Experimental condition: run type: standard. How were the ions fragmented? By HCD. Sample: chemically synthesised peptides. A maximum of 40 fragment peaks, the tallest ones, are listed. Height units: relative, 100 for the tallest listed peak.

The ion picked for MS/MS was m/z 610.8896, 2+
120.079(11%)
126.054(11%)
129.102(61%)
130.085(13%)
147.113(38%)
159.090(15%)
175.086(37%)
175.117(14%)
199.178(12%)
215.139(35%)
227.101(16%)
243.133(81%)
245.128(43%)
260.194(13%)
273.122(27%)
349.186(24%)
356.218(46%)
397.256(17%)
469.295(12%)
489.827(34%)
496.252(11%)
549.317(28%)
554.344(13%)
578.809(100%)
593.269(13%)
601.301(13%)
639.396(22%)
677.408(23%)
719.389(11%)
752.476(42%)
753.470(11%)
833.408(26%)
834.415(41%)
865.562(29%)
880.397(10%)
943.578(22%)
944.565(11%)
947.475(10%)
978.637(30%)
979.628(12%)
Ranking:
  LELLINKHIK	99%
PTMs: none; Chemical formula: C57H101N15O14; Error: -0.5 ppm
Peak assignments: 147.113 -> y1; 260.194 -> y2; 397.256 -> y3; 639.396 -> y5; 752.476 -> y6; 865.562 -> y7; 978.637 -> y8; 489.827 -> y8++; 554.344 -> y9++; 243.133 -> b2; 356.218 -> b3; 469.295 -> b4; 129.102 -> y1-H2O; 130.085 -> y1-NH3; 943.578 -> b8-H2O; 944.565 -> b8-NH3; 215.139 -> a2